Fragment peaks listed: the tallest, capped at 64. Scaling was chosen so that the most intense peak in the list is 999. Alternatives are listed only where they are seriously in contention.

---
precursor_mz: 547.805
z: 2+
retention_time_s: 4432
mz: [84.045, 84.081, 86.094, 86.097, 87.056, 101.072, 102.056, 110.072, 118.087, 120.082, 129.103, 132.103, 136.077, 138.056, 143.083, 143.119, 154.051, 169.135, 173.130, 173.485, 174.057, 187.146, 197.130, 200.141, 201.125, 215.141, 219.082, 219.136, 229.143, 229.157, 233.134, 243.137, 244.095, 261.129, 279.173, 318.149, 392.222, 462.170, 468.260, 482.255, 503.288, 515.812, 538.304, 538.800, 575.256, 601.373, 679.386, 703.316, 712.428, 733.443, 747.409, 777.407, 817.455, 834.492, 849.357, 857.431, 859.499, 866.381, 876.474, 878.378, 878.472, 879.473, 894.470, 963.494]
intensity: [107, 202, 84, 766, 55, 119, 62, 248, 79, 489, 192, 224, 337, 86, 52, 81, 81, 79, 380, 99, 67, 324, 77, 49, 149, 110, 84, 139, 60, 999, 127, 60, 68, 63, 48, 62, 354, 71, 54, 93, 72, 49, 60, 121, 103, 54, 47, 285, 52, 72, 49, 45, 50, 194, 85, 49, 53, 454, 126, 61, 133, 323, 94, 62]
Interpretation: SLEHVLHFI (0.75)
Measured neutral mass: 1093.595 Da
Annotated peaks: 86.097: immonium L/I; 120.082: immonium F; 173.130: a2; 110.072: immonium H; 132.103: y1; 201.125: b2; 876.474: y7-H2O; 538.800: prec-H2O(2+); 84.045: immonium E-H2O; 894.470: y7; 482.255: b8(2+); 102.056: immonium E; 963.494: b8; 279.173: y2; 679.386: b6

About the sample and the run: The sample analysed here came from Homo sapiens. Recorded for this sample: run type: fraction series; strain: SK-N-MC expressing HLA-A*02:01; material: cells; health: Ewing sarcoma; treatment: interferon gamma; dose: 100 IU/mL; time: 24 h; extract: HLA class I peptides (bb7.2 immunoprecipitation); fraction: 1. Enzyme: none (no digestion step). Fragmentation by HCD; spectra measured on Orbitrap Fusion.